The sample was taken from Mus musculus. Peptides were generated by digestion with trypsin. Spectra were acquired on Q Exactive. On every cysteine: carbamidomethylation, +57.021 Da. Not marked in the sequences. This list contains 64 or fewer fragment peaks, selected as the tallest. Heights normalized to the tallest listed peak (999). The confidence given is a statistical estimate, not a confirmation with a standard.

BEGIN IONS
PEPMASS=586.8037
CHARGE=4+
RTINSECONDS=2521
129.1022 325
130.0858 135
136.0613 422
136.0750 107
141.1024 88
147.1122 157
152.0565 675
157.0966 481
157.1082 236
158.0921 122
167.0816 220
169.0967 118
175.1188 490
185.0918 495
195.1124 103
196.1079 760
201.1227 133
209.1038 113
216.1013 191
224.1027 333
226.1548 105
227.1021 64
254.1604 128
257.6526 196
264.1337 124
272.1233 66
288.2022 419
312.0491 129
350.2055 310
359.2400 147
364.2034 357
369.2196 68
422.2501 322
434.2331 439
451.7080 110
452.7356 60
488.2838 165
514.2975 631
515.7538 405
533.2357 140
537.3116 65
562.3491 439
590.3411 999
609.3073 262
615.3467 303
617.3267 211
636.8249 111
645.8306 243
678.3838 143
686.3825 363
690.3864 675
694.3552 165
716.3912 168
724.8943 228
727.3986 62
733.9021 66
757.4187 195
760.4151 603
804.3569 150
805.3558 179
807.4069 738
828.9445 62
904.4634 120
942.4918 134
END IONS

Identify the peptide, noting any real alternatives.
RPPAPAHAS[Phospho]PIRAPEVEELAR
Chance of being right: 0.99
Not ruled out: nothing close

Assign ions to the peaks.
| m/z | ion |
|---|---|
| 590.3411 | b6 |
| 690.3864 | y12 2+ |
| 760.4151 | y14-H3PO4 2+ |
| 175.1188 | y1 |
| 434.2331 | b9-H3PO4 2+ |
| 562.3491 | a6 |
| 364.2034 | b7 2+ |
| 422.2501 | b4 |
| 609.3073 | y16 3+ |
| 157.1082 | y1-H2O |
| 724.8943 | y13-H3PO4 2+ |
| 617.3267 | y5 |
| 716.3912 | y6 |
| 488.2838 | y4 |
| 359.2400 | y3 |
| 942.4918 | y8 |
| 254.1604 | b2 |
| 158.0921 | y1-NH3 |
| 828.9445 | y15-H3PO4 2+ |
| 727.3986 | b7 |

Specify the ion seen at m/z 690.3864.
That's y12 2+ at m/z 690.3864, in other words the last 12 residues (PIRAPEVEELAR), charge 2+.

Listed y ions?
y1, y3, y4, y5, y6, y8, y12 and y16.

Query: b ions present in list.
b2, b4, b6 and b7.

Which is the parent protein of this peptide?
Nestin (Nes, Q6P5H2), residues 161 to 181.